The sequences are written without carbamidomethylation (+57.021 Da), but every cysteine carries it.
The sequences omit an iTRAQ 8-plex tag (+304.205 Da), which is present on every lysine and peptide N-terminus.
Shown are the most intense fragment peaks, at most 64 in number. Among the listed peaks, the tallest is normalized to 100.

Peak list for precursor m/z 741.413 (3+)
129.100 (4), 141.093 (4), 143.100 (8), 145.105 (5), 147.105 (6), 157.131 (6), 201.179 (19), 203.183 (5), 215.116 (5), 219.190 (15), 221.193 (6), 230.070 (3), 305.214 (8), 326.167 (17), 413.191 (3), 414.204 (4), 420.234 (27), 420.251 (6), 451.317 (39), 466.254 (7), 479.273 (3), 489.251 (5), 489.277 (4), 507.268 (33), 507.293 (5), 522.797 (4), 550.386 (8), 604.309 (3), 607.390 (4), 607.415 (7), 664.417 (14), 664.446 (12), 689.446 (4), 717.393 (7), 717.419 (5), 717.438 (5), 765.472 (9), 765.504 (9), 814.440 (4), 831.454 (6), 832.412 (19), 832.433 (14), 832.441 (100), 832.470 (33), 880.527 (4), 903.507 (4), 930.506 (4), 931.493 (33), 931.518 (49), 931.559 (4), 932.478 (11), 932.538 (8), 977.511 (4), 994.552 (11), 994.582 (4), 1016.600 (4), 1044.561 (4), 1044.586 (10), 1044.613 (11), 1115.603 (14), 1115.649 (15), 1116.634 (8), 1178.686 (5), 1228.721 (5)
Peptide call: DSPLDVIAINDTGGVK (99%)
PTMs: only the fixed ones
Molecular formula: C83[13C]14H164N24[15N]2O32
Calculated mass: 2221.2415 Da
Matched intensity: 36%
Bonds covered: 13 of 15
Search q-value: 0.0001
Order not shown by the fragments: P3-L4, N10-D11
Peaks accounted for: 305.214 = tag ion | 420.234 = b1 | 451.317 = y1 | 479.273 = a2 | 507.268 = b2 | 550.386 = y2 | 607.415 = y3 | 664.417 = y4 | 717.419 = b4 | 765.472 = y5 | 814.440 = b5-H2O | 832.433 = b5 | 903.507 = a6 | 931.493 = b6 | 977.511 = y7-NH3 | 994.552 = y7 | 1044.586 = b7 | 1115.603 = b8 | 1178.686 = y9 | 1228.721 = b9

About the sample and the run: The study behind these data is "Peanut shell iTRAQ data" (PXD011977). The sample under study is from Arachis hypogaea. Sample details: run type: fraction series; material: shell; extract: high-pH reversed-phase peptide fraction; itraq channels: mixed treatment conditions. Protein digestion was performed with trypsin. Analysis was carried out on TripleTOF 5600.